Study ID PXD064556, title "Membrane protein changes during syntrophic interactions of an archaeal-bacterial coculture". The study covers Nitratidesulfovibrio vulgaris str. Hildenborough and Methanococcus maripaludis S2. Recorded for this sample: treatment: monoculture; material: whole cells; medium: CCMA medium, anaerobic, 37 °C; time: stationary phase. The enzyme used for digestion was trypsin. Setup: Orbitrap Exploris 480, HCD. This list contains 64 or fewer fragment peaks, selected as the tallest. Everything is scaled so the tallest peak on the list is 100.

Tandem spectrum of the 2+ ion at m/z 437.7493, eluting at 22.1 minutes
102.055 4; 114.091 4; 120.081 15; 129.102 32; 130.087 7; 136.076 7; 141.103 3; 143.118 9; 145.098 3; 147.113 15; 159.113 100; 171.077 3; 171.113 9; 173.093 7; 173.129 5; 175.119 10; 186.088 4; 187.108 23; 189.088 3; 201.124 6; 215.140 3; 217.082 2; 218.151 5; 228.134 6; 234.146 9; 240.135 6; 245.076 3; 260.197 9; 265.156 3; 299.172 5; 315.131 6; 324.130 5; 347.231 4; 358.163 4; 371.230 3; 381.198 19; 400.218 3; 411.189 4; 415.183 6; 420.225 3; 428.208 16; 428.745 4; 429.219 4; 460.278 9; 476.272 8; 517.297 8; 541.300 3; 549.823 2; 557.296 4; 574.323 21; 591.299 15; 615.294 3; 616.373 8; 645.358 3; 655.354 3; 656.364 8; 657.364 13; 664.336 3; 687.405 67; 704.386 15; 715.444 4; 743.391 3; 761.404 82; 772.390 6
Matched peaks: {"147.113": "y_1", "234.146": "y_2", "347.231": "y_3", "476.272": "y_4", "591.299": "y_5", "704.386": "y_6", "761.404": "y_7", "171.113": "b_2", "129.102": "y_1-H2O", "130.087": "y_1-NH3", "743.391": "y_7-H2O", "143.118": "a_2", "428.745": "p-H2O^2", "358.163": "int. IDE", "415.183": "int. GIDE", "102.055": "Imm-E"}
Top hit: IGIDELSK
Probability correct: 98%
Modifications: none | Formula: C38H67N9O14 | Precursor mass error: +3.8 ppm | Intensity explained: 33% | Protein: Cobalamin (Vitamin B12) biosynthesis CbiG protein (cbiG, Q6LWW3) | Position in protein: 121-128 | Organism: Methanococcus maripaludis | Observed mass: 873.484 Da